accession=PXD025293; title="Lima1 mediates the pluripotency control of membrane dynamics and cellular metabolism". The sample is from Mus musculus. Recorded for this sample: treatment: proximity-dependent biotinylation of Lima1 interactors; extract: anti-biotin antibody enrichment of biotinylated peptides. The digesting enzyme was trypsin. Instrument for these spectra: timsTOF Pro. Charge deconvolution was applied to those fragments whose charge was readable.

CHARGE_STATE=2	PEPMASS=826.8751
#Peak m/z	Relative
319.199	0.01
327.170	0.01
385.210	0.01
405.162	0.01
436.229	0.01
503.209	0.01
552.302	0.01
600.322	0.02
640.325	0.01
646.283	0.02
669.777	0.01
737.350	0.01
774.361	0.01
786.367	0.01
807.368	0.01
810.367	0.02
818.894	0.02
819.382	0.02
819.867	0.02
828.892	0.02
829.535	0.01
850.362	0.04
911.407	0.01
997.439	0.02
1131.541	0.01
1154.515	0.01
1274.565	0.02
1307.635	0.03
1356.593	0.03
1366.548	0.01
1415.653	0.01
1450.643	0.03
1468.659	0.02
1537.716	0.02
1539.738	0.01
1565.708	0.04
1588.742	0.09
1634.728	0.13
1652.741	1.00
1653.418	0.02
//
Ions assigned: 385.210 is b4; 669.777 is y12-NH3++; 774.361 is y14-H2O++; 786.367 is b8-H2O; 1154.515 is y10; 1450.643 is y13-H2O; 1468.659 is y13; 1565.708 is y14; 1652.741 is p
Shortlist:
* SPISNGTFGFEGHM[+15.9949]R, probability 0.90
Elemental formula: C71H105N21O23S
Monoisotopic mass: 1651.7413 Da
Intensity explained: 62%
Bond coverage: 4 of 14
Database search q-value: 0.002
Taxon: Mus musculus
Order not shown by the fragments: I3-S4, G6-R15